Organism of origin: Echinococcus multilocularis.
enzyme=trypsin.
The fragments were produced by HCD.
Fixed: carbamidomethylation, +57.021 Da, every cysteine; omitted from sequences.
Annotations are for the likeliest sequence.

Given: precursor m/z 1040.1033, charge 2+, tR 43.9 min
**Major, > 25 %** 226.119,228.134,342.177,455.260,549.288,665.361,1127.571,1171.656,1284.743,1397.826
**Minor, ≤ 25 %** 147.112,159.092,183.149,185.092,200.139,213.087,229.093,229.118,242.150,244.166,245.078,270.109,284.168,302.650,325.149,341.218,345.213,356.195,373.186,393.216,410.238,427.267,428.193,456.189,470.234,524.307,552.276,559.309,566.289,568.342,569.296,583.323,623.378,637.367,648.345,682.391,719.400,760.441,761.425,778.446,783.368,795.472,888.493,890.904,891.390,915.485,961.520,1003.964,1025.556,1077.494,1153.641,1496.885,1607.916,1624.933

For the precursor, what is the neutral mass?
2078.192 Da. Working: subtract the proton mass 1.00728 from the m/z, then multiply by 2.

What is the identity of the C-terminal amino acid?
Lysine [K].

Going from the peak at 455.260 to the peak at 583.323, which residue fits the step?
The interval measures 128.063 and matches glutamine (Q), residue mass 128.059.

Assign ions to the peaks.
1171.656 → y10
342.177 → b3
228.134 → b2
455.260 → b4
1284.743 → y11
549.288 → y4
1397.826 → y12
665.361 → b6-NH3
682.391 → b6
200.139 → a2
427.267 → a4
341.218 → int. IQV
778.446 → b7-NH3
1496.885 → y13
229.093 → int. NN
325.149 → b3-NH3
356.195 → int. NIQ
566.289 → b5-NH3
719.400 → y6
623.378 → int. PILEAV
242.150 → int. IQ
524.307 → int. PILEA
470.234 → int. NNIQ
961.520 → y8
795.472 → b7
1153.641 → y10-H2O
147.112 → y1
583.323 → b5
284.168 → y2
1607.916 → y14-NH3

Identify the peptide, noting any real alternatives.
INNIQVIIPILEAVHQHK [0.99]

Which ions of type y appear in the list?
y1, y2, y4, y6, y8, y10, y11, y12 and y13.

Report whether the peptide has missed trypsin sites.
No site was missed.

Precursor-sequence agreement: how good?
Using the theoretical m/z of 1040.1073, one obtains an error of -3.8 ppm.